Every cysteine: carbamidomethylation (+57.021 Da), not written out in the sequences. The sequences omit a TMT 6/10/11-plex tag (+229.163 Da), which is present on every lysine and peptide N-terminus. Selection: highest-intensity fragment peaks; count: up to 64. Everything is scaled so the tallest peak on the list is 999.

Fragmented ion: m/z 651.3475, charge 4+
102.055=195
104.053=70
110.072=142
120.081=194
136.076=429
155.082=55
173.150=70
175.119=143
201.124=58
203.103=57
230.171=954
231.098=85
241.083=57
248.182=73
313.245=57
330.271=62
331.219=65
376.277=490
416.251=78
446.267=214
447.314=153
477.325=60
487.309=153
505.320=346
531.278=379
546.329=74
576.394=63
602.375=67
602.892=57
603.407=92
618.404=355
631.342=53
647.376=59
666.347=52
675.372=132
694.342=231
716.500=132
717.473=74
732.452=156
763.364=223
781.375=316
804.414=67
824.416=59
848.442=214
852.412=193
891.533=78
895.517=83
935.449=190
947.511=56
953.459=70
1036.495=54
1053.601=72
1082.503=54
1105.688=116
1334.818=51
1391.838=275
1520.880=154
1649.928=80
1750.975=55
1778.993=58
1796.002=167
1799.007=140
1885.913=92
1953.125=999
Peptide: WDYSATEEGMKEVLEK 99%
Formula: C108[13C]12H187N22[15N]3O36S; Bonds covered: 13 of 15; Protein match: Lariat debranching enzyme (DBR1, Q9UK59); Protein positions: 315-330; Species: Homo sapiens
Identified fragments: 102.055 is imm(E), 104.053 is imm(M), 136.076 is imm(Y), 203.103 is int. TE-CO, 230.171 is intact tag, 231.098 is int. TE, 376.277 is y(1), 416.251 is b(1), 487.309 is y(2)-H2O, 505.320 is y(2), 531.278 is b(2), 546.329 is int. GMK, 618.404 is y(3), 666.347 is a(3), 675.372 is int. EGMK, 694.342 is b(3), 717.473 is y(4), 763.364 is b(4)-H2O, 781.375 is b(4), 824.416 is a(5), 852.412 is b(5), 935.449 is b(6)-H2O, 953.459 is b(6), 1082.503 is b(7), 1334.818 is y(7), 1391.838 is y(8), 1520.880 is y(9), 1649.928 is y(10), 1750.975 is y(11), 1885.913 is b(12)

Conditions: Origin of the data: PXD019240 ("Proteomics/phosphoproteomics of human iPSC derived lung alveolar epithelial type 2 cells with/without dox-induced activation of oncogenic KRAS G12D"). The sample was taken from Homo sapiens. The sample: strain: iPSC line with NKX2-1 GFP and SFTPC tdTomato reporters; material: iPSC-derived alveolar epithelial type 2 cells; genotype: doxycycline-inducible KRAS G12D in AAVS1; extract: whole proteome; tmt mix: doxycycline vs vehicle. Digestion was done with trypsin. What were the spectra measured on? Q Exactive HF-X. Charge deconvolution was applied to those fragments whose charge was readable.